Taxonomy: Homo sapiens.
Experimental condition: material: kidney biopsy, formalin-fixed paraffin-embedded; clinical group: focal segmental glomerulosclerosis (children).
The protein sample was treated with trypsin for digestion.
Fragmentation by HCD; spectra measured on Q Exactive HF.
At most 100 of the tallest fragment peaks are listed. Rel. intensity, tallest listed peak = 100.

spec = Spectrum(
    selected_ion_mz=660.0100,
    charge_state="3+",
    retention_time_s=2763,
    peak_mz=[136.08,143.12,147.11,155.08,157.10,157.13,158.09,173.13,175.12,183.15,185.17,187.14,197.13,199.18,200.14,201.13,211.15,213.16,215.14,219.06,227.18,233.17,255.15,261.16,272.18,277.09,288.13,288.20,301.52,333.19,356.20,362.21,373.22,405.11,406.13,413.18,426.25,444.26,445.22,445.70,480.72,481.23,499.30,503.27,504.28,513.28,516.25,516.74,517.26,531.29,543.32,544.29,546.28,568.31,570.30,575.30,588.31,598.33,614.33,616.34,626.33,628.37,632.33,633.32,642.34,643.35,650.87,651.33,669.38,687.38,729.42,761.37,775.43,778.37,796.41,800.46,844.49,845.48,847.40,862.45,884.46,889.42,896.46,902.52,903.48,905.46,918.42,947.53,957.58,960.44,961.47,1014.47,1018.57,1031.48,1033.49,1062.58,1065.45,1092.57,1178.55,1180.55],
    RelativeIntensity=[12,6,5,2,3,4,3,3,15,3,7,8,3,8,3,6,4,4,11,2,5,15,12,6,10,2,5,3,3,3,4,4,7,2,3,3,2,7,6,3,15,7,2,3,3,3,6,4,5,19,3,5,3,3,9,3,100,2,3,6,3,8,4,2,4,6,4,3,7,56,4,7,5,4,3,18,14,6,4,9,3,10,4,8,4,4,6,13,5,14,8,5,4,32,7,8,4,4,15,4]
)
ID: LLEM(+15.99)EEQAAFLVGSATPR
Confidence: confident, 99%
PTMs: oxidation on M4 | Monoisotopic mass: 1976.9877 Da | Matched intensity: 52% | Cleavages seen: 10 of 17 | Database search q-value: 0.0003 | From protein: Amine oxidase [copper-containing] 3 (AOC3, Q16853) | Taxon: Homo sapiens | Residues whose order the peaks leave open: E3-A8, T16-P17
Matched peaks: 157.10 internal VG; 158.09 y1-NH3; 175.12 y1; 185.17 internal LV-CO; 199.18 a2; 213.16 internal LV; 227.18 b2; 233.17 internal FL-CO; 255.15 y2-NH3; 261.16 internal FL; 277.09 internal EM(+15.99); 373.22 y3; 406.13 internal EM(+15.99)E; 426.25 y4-H2O; 444.26 y4; 513.28 y5-H2O; 531.29 y5; 570.30 y6-H2O; 588.31 y6; 669.38 y7-H2O; 687.38 y7; 800.46 y8; 947.53 y9; 960.44 b8; 1018.57 y10; 1031.48 b9; 1178.55 b10